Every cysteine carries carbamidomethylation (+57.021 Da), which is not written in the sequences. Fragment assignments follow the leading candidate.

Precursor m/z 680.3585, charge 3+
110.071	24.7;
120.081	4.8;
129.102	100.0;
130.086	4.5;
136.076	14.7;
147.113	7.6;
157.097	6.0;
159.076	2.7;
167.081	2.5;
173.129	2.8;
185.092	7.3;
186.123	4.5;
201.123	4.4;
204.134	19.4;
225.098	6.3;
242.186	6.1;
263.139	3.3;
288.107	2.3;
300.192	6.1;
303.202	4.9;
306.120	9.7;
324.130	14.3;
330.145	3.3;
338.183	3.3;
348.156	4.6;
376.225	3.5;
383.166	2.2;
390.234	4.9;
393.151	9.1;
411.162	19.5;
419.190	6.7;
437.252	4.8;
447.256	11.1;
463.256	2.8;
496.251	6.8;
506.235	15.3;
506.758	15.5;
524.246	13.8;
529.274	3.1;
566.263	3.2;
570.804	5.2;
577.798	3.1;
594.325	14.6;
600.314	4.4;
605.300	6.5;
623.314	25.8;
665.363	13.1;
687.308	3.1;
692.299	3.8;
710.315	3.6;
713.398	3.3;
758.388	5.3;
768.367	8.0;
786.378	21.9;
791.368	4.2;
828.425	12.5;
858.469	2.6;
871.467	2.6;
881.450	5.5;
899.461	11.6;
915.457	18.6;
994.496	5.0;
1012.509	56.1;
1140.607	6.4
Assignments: 110.071 (immonium H); 120.081 (immonium F); 129.102 (y1-H2O); 130.086 (y1-NH3); 136.076 (immonium Y); 147.113 (y1); 157.097 (internal-VG); 159.076 (a2); 167.081 (internal-PS-H2O); 173.129 (internal-SI-CO); 185.092 (internal-PS); 186.123 (y2-H2O); 201.123 (internal-SI); 204.134 (y2); 225.098 (internal-HS); 242.186 (internal-LK); 263.139 (internal-VY); 300.192 (internal-SIV); 303.202 (y3); 306.120 (b3-H2O); 324.130 (b3); 330.145 (internal-PSY-H2O); 338.183 (internal-HSI); 348.156 (internal-PSY); 376.225 (internal-IVY); 383.166 (a4); 390.234 (y4); 393.151 (b4-H2O); 411.162 (b4); 419.190 (internal-PSYA); 437.252 (internal-HSIV); 447.256 (y5); 463.256 (internal-SIVY); 496.251 (a5); 506.235 (b5-H2O); 506.758 (y10²⁺); 524.246 (b5); 566.263 (internal-PSYAF); 570.804 (y11²⁺); 594.325 (y6); 605.300 (b6-H2O); 623.314 (b6); 665.363 (y7); 768.367 (b7-H2O); 786.378 (b7); 828.425 (y8); 858.469 (y16²⁺); 871.467 (a8); 881.450 (b8-H2O); 899.461 (b8); 915.457 (y9); 994.496 (y10-H2O); 1012.509 (y10); 1140.607 (y11)
Interpretation: GEHSIVYLKPSYAFGSVGK
Confidence: high
Error: +0.6 ppm | Explained intensity: 94% | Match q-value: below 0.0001 | Protein match: Peptidyl-prolyl cis-trans isomerase FKBP4 (Fkbp4, P30416) | Location: 214-232 | Taxon: Mus musculus

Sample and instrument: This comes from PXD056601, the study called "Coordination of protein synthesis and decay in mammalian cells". Species sampled: Mus musculus. For digestion, trypsin was used. Measured on Orbitrap Exploris 480 (HCD).